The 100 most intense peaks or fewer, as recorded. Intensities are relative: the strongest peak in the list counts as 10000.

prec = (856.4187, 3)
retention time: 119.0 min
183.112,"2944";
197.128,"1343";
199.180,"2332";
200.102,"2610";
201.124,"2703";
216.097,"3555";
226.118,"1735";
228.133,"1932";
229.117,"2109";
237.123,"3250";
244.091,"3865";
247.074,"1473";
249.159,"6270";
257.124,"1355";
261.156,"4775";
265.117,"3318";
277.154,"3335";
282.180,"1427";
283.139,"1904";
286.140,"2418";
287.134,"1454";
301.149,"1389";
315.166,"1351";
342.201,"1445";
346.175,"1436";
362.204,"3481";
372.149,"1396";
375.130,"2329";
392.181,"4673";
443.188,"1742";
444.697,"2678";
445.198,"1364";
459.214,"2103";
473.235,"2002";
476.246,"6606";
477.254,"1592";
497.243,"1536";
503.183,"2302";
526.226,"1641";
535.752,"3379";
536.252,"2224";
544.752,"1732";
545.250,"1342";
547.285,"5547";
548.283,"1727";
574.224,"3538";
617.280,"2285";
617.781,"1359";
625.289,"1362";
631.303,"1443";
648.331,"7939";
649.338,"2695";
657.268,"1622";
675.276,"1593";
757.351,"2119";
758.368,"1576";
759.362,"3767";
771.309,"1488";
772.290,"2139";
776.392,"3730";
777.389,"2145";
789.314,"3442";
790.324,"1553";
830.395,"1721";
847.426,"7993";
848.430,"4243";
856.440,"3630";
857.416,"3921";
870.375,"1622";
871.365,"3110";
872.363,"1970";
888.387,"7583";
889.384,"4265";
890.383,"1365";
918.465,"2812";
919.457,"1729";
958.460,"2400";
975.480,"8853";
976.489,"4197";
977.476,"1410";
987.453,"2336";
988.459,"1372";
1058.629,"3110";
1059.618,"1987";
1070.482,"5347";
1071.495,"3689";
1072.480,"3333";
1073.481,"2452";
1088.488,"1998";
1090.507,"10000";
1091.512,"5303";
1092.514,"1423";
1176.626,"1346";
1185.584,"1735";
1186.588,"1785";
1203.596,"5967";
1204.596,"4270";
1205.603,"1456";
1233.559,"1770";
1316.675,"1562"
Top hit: MDQQATNVVTYILDGAAQTANTNK - secure
PTMs: none; Theoretical neutral mass: 2566.2333 Da; Matched intensity: 76%; Neutral mass: 2566.234 Da
Assignments: 183.112 [int. VT-H2O], 200.102 [int. QA], 201.124 [int. VT], 216.097 [int. TN], 229.117 [int. LD], 237.123 [int. TY-CO], 244.091 [int. DQ], 247.074 [b2], 249.159 [int. YI-CO], 257.124 [int. QQ], 261.156 [y2], 265.117 [int. TY], 277.154 [int. YI], 283.139 [int. QAT-H2O], 286.140 [int. LDG], 287.134 [int. ATN], 301.149 [int. QAT], 315.166 [int. TNV], 342.201 [int. ILD], 362.204 [y3], 372.149 [int. DQQ], 375.130 [b3], 443.188 [int. DQQA], 459.214 [y4-NH3], 476.246 [y4], 477.254 [y4 iso1], 503.183 [b4], 547.285 [y5], 574.224 [b5], 631.303 [y6-NH3], 648.331 [y6], 649.338 [y6 iso1], 657.268 [b6-H2O], 675.276 [b6], 758.368 [y7-H2O], 759.362 [y7-NH3], 771.309 [b7-H2O], 772.290 [b7-NH3], 776.392 [y7], 777.389 [y7 iso1], 789.314 [b7], 790.324 [b7 iso1], 830.395 [y8-NH3], 847.426 [y8], 848.430 [y8 iso1], 870.375 [b8-H2O], 871.365 [b8-NH3], 872.363 [b8-NH3 iso1], 888.387 [b8], 889.384 [b8 iso1], 890.383 [b8 iso2], 918.465 [y9], 958.460 [y10-NH3], 975.480 [y10], 976.489 [y10 iso1], 987.453 [b9], 988.459 [b9 iso1], 1070.482 [b10-H2O], 1088.488 [b10], 1090.507 [y11], 1091.512 [y11 iso1], 1092.514 [y11 iso2], 1185.584 [y12-H2O], 1186.588 [y12-NH3], 1203.596 [y12], 1204.596 [y12 iso1], 1205.603 [y12 iso2], 1233.559 [b11-H2O], 1316.675 [y13]

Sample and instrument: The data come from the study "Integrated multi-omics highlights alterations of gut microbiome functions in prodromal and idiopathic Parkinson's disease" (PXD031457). Sample conditions: organism: human gut metagenome; material: feces. The digesting enzyme was trypsin. These spectra were measured on Q Exactive HF.